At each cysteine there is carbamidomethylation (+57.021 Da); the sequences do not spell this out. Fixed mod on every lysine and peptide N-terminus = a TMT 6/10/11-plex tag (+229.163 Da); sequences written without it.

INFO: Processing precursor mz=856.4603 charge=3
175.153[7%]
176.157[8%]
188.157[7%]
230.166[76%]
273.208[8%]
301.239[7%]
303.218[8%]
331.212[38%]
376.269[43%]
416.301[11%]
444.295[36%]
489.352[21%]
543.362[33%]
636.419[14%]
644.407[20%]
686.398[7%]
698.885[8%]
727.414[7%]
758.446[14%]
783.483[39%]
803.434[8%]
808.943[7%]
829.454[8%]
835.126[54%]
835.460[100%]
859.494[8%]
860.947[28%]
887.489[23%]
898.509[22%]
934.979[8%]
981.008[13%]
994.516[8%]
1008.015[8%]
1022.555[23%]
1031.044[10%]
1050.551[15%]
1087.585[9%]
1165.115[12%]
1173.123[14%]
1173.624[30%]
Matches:
- TIVTNEYM(+15.99)KDDFFIK - 99%
Calculated monoisotopic mass: 2566.3961 Da | Backbone bonds with an ion: 12 of 14 | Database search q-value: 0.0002 | Taxon: Mus musculus | Neutral mass: 2566.359 Da | Residues whose order the peaks leave open: M8-D10
Assigned peaks:
230.166 → cleaved tag
303.218 → a1
331.212 → b1
376.269 → y1
416.301 → a2
444.295 → b2
489.352 → y2
543.362 → b3
636.419 → y3
644.407 → b4
758.446 → b5
783.483 → y4
835.126 → p-64^3
835.460 → p-64^3 iso1
859.494 → a6
887.489 → b6
898.509 → y5
1022.555 → a7
1050.551 → b7

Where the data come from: The sample comes from Mus musculus. Sample conditions: run type: fraction series; material: striatum; mixed conditions: vehicle + L-dopa and sitagliptin + L-dopa; fraction: fraction 09. Proteolytic enzyme: trypsin. Spectra were recorded on Orbitrap Exploris 240 using HCD fragmentation.